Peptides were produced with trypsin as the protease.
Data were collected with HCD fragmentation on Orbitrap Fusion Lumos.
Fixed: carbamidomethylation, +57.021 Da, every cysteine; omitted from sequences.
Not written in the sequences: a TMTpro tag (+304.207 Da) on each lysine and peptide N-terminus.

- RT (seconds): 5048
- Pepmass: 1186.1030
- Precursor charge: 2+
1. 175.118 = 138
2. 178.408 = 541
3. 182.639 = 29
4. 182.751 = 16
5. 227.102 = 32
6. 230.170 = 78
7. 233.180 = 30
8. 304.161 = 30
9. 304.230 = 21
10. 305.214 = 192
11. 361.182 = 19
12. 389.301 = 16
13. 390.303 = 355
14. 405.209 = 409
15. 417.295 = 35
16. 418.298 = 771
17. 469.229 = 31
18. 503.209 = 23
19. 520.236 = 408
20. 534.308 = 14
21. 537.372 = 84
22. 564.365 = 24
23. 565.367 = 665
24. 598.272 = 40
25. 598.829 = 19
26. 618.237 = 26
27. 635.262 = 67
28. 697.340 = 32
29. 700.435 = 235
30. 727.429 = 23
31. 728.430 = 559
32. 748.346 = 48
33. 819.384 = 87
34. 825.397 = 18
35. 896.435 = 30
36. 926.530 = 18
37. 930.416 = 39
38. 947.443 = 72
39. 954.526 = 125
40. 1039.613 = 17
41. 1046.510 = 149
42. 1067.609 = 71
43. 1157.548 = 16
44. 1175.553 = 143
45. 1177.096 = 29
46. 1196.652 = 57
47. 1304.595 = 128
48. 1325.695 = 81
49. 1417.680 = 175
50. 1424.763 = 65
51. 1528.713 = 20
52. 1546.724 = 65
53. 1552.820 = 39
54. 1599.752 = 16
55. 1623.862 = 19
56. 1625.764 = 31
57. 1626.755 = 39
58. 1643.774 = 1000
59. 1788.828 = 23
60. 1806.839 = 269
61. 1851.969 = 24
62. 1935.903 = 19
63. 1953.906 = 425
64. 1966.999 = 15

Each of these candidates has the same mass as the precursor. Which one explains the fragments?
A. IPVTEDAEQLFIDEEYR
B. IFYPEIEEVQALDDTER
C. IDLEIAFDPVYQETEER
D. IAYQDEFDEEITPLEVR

Option B: IFYPEIEEVQALDDTER. Matched ions (b and y): 3 for A, 28 for B, 4 for C and 3 for D.

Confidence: high
Peak annotations: y(1) (175.12), PE internal (227.10), y(2) (304.16), intact tag (305.21), a(1) (390.30), y(3) (405.21), b(1) (418.30), PEIE internal (469.23), y(4)-17 (503.21), y(4) (520.24), a(2) (537.37), b(2) (565.37), PEIEE internal (598.27), y(5)-17 (618.24), y(5) (635.26), PEIEEV internal (697.34), a(3) (700.44), b(3) (728.43), y(6) (748.35), y(7) (819.38), a(5) (926.53), y(8)-17 (930.42), y(8) (947.44), b(5) (954.53), a(6) (1039.61), y(9) (1046.51), b(6) (1067.61), y(10)-18 (1157.55), y(10) (1175.55), prec-18^2 (1177.10), b(7) (1196.65), y(11) (1304.60), b(8) (1325.70), y(12) (1417.68), b(9) (1424.76), y(13)-18 (1528.71), y(13) (1546.72), b(10) (1552.82), b(11) (1623.86), y(14)-18 (1625.76), y(14)-17 (1626.76), y(14) (1643.77), y(15)-18 (1788.83), y(15) (1806.84), b(13) (1851.97), y(16)-18 (1935.90), y(16) (1953.91), b(14) (1967.00)